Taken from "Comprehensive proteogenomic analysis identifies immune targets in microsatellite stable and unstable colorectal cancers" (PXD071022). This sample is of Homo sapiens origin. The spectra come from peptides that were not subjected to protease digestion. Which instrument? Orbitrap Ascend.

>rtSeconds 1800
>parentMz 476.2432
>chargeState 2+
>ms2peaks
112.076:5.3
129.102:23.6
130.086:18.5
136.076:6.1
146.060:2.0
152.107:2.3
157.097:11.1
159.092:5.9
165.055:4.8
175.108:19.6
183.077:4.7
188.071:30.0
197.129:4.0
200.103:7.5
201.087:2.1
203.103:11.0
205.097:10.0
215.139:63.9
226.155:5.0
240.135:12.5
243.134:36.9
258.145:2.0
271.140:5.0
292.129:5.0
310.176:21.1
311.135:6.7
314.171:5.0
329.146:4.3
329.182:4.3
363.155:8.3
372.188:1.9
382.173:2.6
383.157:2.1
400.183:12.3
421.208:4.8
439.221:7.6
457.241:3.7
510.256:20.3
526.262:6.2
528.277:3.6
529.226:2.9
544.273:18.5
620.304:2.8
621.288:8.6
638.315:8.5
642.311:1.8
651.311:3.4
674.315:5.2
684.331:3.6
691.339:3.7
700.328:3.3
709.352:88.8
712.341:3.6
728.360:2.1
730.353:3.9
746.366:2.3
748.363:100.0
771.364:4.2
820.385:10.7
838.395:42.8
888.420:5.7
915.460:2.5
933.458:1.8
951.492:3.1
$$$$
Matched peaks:
mz,ion
310.176,y2
439.221,y3
510.256,y4
638.315,y5
709.352,y6
838.395,y7
243.134,b2
314.171,b3
642.311,b6
421.208,y3-H2O
620.304,y5-H2O
621.288,y5-NH3
691.339,y6-H2O
820.385,y7-H2O
215.139,a2
183.077,int EA-H2O
200.103,int AQ
201.087,int EA
240.135,int EK-H2O
258.145,int EK
271.140,int AQA
311.135,int EAQ-H2O
329.146,int EAQ
329.182,int AEK
400.183,int EAQA
457.241,int QAEK
136.076,Imm-Y
Match: LEAQAEKY
Assignment confidence: 0.99
PTMs: none | Formula: C42H66N10O15 | Precursor error: +1.0 ppm | Matched intensity: 53% | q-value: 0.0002